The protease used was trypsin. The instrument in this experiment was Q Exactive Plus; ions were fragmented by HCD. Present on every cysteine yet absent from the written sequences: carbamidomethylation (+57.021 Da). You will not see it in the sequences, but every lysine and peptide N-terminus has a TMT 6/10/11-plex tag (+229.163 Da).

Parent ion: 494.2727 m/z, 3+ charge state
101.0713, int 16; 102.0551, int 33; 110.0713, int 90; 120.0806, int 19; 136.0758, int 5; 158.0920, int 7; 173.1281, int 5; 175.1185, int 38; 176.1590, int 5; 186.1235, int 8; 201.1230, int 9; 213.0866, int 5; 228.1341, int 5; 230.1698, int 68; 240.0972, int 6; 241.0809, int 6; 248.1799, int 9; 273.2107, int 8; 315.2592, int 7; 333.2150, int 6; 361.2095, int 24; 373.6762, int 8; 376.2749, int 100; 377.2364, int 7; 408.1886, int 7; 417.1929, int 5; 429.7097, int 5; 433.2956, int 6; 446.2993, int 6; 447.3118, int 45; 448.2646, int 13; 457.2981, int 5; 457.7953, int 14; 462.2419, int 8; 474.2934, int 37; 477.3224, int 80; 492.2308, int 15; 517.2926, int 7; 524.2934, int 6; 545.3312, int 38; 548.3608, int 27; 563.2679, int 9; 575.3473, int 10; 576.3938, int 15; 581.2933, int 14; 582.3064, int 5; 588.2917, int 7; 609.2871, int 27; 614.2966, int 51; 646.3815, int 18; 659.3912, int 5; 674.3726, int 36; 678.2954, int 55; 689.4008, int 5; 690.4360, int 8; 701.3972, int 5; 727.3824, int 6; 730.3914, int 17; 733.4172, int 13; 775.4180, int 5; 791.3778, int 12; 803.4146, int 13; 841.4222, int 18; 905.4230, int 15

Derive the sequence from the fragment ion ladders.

With a charge of 3+, the precursor at m/z 494.2727 amounts to 1479.796 Da as a neutral molecule.

In the y series, reading runs from the C-terminus and begins at water plus a proton (19.018):
y1 376.2749: +357.2571 = K(+229.16)
y2 477.3224: +101.0475 = T
y3 576.3938: +99.0714 = V
y4 690.4360: +114.0422 = N
From: last y ion; to: whole peptide (MH+); difference: 790.37 = unidentified residues

b series, N-terminal residue first, counted from a proton (1.007):
b2 492.2308: +491.2235 = a gap, perhaps D + M(+15.99), after taking off the terminal +229.16
b3 563.2679: +71.0371 = A
b4 678.2954: +115.0275 = D
b5 791.3778: +113.0824 = L/I
b6 905.4230: +114.0452 = N
Delta (MH+ - H2O - last b): 557.37 = unidentified residues

From these steps alone: {491.2235}ADLNVTK. Any L could be I.

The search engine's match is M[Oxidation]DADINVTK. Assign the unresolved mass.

Gap 491.2235 -> [TMT6plex]-M[Oxidation]D (491.225)
Peptide mass: 1479.801 Da (calculated).

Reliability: secure
Fragment ions: 230.1698 is tag ion; 376.2749 is y1; 477.3224 is y2; 492.2308 is b2; 563.2679 is b3; 576.3938 is y3; 614.2966 is b4-64; 678.2954 is b4; 690.4360 is y4; 727.3824 is b5-64; 791.3778 is b5; 841.4222 is b6-64; 905.4230 is b6